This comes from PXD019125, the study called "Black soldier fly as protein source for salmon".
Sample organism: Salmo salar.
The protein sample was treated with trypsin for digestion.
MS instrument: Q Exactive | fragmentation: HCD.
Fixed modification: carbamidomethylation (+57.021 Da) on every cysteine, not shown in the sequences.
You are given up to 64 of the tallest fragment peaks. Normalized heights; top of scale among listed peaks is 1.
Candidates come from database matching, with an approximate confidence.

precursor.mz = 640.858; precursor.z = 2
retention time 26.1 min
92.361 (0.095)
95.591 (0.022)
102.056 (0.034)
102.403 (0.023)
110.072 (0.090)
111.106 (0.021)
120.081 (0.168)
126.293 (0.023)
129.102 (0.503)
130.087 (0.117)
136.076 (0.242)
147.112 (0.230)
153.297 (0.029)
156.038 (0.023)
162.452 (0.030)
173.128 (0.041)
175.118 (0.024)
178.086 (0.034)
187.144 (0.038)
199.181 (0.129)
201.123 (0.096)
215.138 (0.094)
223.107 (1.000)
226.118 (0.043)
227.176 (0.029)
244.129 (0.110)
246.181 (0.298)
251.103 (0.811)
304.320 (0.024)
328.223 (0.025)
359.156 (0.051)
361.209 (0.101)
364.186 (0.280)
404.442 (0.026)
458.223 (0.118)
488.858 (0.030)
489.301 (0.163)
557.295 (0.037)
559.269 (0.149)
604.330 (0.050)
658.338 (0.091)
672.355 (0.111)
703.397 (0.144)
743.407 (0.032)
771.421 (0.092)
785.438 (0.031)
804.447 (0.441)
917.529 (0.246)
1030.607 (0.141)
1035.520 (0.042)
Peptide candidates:
1. SYILTVDKDVK	high
Elemental formula: C58H97N13O19
Theoretical neutral mass: 1279.7024 Da
Matched intensity: 81%
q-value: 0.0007
Neutral mass: 1279.701 Da
Ions assigned:
| m/z | ion |
|---|---|
| 129.102 | y1-H2O+ |
| 130.087 | y1-NH3+ |
| 136.076 | Y immonium |
| 147.112 | y1+ |
| 173.128 | TV-CO internal |
| 187.144 | LT-CO internal |
| 199.181 | IL-CO internal |
| 201.123 | TV internal |
| 215.138 | LT internal |
| 223.107 | a2+ |
| 227.176 | IL internal |
| 244.129 | DK internal |
| 246.181 | y2+ |
| 251.103 | b2+ |
| 328.223 | ILT internal |
| 359.156 | DKD internal |
| 361.209 | y3+ |
| 364.186 | b3+ |
| 458.223 | VDKD internal |
| 489.301 | y4+ |
| 604.330 | y5+ |
| 703.397 | y6+ |
| 804.447 | y7+ |
| 917.529 | y8+ |
| 1030.607 | y9+ |